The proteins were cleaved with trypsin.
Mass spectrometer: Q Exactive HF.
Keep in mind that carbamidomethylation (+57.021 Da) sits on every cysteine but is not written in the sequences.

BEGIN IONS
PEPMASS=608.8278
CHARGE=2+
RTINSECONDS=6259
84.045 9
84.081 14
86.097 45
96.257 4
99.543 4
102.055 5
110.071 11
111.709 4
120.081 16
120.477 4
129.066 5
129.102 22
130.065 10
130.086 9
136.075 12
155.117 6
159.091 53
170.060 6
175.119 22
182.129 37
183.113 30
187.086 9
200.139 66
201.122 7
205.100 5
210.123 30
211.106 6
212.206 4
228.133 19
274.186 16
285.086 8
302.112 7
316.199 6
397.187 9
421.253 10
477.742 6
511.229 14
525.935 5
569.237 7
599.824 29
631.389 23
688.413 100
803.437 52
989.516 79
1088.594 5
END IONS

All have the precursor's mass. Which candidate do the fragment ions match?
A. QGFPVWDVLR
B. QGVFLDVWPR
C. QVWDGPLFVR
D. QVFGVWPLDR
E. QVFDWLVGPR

C. Count of matched b and y ions: 2 for A, 2 for B, 10 for C, 4 for D and 4 for E.

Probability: 99%
Fragment matches:
y1: 175.119
y2: 274.186
y3: 421.253
y5: 631.389
y5^2: 316.199
y6: 688.413
y7: 803.437
y8: 989.516
y9: 1088.594
b2: 228.133
b2-H2O: 210.123
b2-NH3: 211.106
b3-NH3: 397.187
b4-H2O: 511.229
b5-NH3: 569.237
a2: 200.139
p-H2O^2: 599.824
int(WD): 302.112
immonium Q-NH3: 84.045
immonium L/I: 86.097
immonium F: 120.081
immonium W: 159.091